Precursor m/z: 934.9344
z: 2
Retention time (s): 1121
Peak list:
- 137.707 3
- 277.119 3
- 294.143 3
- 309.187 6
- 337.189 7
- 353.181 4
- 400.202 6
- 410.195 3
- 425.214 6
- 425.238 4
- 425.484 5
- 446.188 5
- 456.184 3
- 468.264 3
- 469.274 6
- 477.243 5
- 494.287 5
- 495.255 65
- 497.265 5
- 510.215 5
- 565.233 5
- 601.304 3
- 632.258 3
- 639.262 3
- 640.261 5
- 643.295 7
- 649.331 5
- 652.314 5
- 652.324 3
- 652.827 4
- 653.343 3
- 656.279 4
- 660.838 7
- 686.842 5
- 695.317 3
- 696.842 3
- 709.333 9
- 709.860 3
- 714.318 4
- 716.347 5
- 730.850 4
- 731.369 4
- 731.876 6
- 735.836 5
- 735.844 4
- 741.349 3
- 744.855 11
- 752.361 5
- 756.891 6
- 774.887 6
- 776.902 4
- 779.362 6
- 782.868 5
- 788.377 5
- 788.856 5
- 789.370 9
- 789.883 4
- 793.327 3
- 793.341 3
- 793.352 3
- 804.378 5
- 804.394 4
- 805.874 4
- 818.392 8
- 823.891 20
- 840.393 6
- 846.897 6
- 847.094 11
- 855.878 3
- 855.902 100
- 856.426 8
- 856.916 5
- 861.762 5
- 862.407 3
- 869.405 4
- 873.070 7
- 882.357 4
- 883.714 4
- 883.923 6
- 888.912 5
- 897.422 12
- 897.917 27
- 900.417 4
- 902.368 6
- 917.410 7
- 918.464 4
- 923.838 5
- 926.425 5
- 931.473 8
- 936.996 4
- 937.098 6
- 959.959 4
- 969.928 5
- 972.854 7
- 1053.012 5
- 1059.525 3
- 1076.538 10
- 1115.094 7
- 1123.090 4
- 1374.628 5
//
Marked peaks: 294.143 = y3, 337.189 = int PPAA, 353.181 = b4, 477.243 = b6-H2O, 495.255 = b6, 510.215 = y5, 639.262 = y6, 649.331 = b8, 714.318 = y15-H2O++, 730.850 = b16++, 779.362 = b17-H2O++, 788.377 = b17++, 793.341 = y8, 823.891 = b18++, 846.897 = y18-H2O++, 855.902 = y18++, 888.912 = b19-NH3++, 897.422 = b19++, 926.425 = precursor-NH3++, 1059.525 = b12-NH3, 1076.538 = b12, 1374.628 = y14
Assignment: ASPPAAPGPKDSPGETDAFG
Estimated confidence: 0.99
PTMs: none; Molecular formula: C81H121N21O30; Calculated mass: 1867.8588 Da; Precursor error: -2.4 ppm; Bond coverage: 11 of 19; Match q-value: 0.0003; Protein match: Glutaminase kidney isoform, mitochondrial (Gls, D3Z7P3); Taxon: Mus musculus; Residues the ladder does not order: A1-S2, P7-G8, P9-S12, P13-G14

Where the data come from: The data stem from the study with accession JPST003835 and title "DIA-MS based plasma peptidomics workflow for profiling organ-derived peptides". Sample from Mus musculus. Conditions of this sample: material: kidney; extract: endogenous peptide extract. The peptides were not produced by a protease digestion step. Measurements were performed with timsTOF HT as the instrument.